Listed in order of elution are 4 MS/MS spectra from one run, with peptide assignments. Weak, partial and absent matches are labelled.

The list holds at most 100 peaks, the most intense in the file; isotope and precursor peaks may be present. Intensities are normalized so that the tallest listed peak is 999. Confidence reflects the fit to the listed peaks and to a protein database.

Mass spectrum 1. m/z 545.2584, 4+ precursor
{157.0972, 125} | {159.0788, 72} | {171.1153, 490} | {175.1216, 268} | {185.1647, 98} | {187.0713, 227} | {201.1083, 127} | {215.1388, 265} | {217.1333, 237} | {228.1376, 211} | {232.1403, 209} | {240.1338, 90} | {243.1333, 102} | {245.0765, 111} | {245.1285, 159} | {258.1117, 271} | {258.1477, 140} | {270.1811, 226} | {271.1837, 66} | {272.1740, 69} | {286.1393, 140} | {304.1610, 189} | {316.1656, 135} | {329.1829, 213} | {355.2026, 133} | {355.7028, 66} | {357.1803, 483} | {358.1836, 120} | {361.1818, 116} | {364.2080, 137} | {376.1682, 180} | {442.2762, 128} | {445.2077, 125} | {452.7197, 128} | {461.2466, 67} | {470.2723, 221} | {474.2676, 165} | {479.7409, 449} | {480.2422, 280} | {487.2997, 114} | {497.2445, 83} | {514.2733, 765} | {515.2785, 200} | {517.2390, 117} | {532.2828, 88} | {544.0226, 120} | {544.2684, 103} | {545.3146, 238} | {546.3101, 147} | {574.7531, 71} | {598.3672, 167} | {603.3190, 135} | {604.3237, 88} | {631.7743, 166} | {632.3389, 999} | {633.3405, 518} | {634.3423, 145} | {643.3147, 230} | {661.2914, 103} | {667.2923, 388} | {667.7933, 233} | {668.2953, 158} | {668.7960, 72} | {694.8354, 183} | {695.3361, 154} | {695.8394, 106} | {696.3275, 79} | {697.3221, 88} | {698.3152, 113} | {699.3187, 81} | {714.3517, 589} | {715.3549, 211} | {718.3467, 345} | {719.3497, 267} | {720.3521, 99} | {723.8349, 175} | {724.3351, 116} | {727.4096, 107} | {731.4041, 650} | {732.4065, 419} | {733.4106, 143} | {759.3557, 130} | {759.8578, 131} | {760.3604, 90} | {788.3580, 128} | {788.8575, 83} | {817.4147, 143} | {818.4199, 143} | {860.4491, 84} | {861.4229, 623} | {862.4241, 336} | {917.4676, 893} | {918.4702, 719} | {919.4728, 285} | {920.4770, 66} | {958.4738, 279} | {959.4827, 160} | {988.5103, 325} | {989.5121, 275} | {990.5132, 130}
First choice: none found

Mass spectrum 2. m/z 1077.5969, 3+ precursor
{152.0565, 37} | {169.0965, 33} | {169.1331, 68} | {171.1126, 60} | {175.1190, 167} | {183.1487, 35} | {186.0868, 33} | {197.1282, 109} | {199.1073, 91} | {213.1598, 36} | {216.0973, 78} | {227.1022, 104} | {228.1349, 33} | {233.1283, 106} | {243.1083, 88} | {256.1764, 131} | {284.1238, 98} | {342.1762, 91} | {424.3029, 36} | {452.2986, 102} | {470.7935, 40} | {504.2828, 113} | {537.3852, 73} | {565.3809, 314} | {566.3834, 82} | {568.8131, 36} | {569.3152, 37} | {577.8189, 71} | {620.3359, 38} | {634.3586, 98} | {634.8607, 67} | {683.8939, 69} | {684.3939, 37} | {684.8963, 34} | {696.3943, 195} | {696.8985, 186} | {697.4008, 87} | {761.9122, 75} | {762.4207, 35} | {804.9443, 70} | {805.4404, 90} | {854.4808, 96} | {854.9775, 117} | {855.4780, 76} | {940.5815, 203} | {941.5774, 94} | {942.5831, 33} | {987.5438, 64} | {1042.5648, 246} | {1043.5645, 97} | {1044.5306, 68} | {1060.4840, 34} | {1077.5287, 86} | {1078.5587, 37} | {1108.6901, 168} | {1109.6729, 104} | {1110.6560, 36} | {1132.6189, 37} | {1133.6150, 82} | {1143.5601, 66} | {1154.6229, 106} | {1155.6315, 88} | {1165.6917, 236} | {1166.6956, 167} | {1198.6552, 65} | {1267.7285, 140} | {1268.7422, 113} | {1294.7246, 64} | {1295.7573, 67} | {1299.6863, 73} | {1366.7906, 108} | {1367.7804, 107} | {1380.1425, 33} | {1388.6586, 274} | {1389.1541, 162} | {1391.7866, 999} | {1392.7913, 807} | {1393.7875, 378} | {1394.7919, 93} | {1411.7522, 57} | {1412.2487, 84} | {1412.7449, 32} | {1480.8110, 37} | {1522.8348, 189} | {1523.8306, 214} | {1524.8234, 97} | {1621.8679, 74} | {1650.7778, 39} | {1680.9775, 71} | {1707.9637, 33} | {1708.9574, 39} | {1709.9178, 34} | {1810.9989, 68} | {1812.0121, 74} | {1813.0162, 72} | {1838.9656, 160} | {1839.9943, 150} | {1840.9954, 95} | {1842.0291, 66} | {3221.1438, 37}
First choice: unassigned

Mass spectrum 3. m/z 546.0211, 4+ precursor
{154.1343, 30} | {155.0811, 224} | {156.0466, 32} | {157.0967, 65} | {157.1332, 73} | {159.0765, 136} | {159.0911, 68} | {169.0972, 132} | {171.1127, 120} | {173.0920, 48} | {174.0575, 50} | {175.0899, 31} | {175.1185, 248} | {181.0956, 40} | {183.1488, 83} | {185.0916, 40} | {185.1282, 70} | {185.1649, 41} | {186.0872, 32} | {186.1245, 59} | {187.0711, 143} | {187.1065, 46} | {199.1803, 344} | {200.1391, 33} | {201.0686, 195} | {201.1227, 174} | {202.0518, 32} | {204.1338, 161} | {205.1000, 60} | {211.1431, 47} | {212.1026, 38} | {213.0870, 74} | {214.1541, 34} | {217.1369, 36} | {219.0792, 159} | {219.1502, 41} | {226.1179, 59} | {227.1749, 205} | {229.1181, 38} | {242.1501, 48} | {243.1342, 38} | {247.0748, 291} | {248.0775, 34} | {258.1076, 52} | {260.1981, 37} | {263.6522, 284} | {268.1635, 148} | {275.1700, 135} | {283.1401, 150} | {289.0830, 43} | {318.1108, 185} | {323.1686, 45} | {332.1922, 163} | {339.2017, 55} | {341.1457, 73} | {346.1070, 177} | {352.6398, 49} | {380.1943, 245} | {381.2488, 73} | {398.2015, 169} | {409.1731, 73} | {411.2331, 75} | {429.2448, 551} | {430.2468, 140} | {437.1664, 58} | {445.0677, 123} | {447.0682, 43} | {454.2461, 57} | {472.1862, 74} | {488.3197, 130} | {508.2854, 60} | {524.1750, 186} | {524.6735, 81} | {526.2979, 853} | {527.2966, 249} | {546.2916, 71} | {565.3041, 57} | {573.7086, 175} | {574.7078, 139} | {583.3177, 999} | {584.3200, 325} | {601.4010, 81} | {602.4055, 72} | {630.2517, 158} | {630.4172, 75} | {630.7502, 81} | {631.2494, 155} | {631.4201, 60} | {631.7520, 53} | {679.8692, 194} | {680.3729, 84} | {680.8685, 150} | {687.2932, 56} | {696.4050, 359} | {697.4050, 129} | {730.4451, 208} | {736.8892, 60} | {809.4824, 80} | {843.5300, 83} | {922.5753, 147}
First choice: unknown

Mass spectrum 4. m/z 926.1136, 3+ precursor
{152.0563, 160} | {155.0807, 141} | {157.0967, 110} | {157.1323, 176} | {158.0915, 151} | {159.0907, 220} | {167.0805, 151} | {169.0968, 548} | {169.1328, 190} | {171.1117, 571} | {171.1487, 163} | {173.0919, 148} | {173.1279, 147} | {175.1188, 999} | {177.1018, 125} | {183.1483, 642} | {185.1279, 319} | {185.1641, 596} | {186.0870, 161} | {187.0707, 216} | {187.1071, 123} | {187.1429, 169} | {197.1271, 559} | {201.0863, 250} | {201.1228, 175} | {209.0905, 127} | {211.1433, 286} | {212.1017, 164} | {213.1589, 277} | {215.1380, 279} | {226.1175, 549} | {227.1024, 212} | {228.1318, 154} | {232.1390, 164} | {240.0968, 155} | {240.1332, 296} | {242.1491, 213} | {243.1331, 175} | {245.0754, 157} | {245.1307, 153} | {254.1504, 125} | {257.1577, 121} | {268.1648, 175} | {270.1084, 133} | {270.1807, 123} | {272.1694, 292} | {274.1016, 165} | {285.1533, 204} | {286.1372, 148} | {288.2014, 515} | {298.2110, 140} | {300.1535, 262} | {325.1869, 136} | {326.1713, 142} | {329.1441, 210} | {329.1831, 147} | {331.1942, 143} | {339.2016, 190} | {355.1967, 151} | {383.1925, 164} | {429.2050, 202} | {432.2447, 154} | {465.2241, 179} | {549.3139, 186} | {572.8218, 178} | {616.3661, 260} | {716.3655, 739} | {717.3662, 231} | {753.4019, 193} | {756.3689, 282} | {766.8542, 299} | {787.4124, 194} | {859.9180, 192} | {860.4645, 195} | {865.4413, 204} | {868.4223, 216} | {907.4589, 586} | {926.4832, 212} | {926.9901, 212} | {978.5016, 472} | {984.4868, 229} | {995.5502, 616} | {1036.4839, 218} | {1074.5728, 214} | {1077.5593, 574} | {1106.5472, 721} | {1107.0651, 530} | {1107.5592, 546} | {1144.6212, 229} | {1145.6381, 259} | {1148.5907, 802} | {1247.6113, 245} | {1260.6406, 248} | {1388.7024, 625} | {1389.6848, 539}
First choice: not identified

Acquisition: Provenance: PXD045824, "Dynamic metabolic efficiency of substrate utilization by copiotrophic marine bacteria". Species listed for the study: Alteromonas macleodii and Ruegeria pomeroyi DSS-3. The sample: strain: DSS-3; material: cells; medium: glucose + acetate. Proteins were cut into peptides with trypsin. The instrument was Orbitrap Fusion.